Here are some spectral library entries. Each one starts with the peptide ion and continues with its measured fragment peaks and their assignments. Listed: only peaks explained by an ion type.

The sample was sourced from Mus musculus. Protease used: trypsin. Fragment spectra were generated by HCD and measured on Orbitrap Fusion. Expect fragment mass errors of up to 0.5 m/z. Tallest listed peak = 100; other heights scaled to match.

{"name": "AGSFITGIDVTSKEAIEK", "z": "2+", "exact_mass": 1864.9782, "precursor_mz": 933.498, "mz": [129.14,276.12,345.05,363.16,389.31,476.22,577.31,589.35,634.35,645.44,752.48,1004.63,1119.62,1120.58,1232.69,1289.66,1290.72,1390.73,1391.73], "intensity": [75.4,27.0,25.9,32.4,20.9,32.1,20.4,46.2,21.8,22.2,31.5,57.6,100.0,38.4,28.7,70.0,56.8,84.2,77.0], "annotation": ["b(2)","y(2)","b(4)-H2O","b(4)","y(3)","b(5)","b(6)","y(5)","b(7)","y(12)(2+)","y(14)(2+)","y(9)","y(10)","y(10)+i","y(11)","y(12)","y(12)+i","y(13)","y(13)+i"]}
Chance of being right: 99%